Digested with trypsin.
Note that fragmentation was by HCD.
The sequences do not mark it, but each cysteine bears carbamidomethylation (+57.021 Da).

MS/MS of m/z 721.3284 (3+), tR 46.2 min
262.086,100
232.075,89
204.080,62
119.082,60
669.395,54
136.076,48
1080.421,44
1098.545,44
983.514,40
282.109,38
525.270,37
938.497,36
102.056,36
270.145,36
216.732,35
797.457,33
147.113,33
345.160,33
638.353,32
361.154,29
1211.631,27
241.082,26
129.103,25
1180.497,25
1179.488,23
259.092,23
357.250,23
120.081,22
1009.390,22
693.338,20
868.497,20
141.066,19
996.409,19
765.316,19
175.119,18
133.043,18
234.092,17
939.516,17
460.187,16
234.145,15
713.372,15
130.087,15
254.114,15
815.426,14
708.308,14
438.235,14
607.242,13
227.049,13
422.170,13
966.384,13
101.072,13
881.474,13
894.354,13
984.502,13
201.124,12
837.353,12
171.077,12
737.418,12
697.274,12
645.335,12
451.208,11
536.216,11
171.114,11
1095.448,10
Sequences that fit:
* GQHQQEEEEEGGSVLSGFSK [near certain, 99%]
Modified residues: none
Molecular formula: C89H136N26O37
Calculated mass: 2160.9560 Da
Bonds covered: 12 of 19
Order not shown by the fragments: G1-Q4, Q5-E6, G12-S13, G17-F18
Annotation: [(525.27, "y5"), (938.50, "y10"), (102.06, "Imm-E"), (147.11, "y1"), (638.35, "y6"), (129.10, "y1-H2O"), (120.08, "Imm-F"), (234.15, "y2"), (130.09, "y1-NH3"), (708.31, "b6"), (438.24, "y4"), (966.38, "b8"), (101.07, "Imm-Q"), (881.47, "y9"), (837.35, "b7"), (737.42, "y7"), (451.21, "b4")]